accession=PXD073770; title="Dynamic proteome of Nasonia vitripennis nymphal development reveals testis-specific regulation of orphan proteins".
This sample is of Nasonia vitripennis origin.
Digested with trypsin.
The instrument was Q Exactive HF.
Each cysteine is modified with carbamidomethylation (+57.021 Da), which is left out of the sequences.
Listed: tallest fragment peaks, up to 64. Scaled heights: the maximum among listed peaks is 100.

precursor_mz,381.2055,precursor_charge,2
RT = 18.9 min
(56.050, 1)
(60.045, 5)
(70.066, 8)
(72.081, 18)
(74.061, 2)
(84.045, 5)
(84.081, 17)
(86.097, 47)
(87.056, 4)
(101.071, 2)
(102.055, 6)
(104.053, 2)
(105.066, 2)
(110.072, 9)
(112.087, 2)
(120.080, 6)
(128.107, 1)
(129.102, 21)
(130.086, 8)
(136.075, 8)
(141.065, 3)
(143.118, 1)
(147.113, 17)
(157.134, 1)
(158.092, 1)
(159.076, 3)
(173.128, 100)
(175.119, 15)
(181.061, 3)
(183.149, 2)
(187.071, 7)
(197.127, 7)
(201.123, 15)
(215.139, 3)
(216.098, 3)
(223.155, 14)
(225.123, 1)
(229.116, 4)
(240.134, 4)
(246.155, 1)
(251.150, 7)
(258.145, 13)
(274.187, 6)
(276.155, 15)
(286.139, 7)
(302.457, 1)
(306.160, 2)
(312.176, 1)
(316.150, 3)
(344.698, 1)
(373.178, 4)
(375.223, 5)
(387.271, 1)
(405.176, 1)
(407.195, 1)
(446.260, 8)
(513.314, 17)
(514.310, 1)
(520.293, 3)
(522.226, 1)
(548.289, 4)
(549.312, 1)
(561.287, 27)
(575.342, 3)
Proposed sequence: SLDAVEK
ID confidence: 99%
Modifications: none | Molecular formula: C32H56N8O13 | Share of listed intensity explained: 68% | Bonds covered: 5 of 6 | Measured neutral mass: 760.396 Da
Fragment assignments: a1 = 60.045 | V immonium = 72.081 | E-H2O immonium = 84.045 | K-NH3 immonium = 84.081 | L/I immonium = 86.097 | E immonium = 102.055 | y1-H2O = 129.102 | y1-NH3 = 130.086 | y1 = 147.113 | internal-DA-CO = 159.076 | a2 = 173.128 | internal-DA = 187.071 | b2 = 201.123 | internal-LD = 229.116 | y2-H2O = 258.145 | y2 = 276.155 | internal-DAV = 286.139 | b3 = 316.150 | y3 = 375.223 | y4 = 446.260 | y5 = 561.287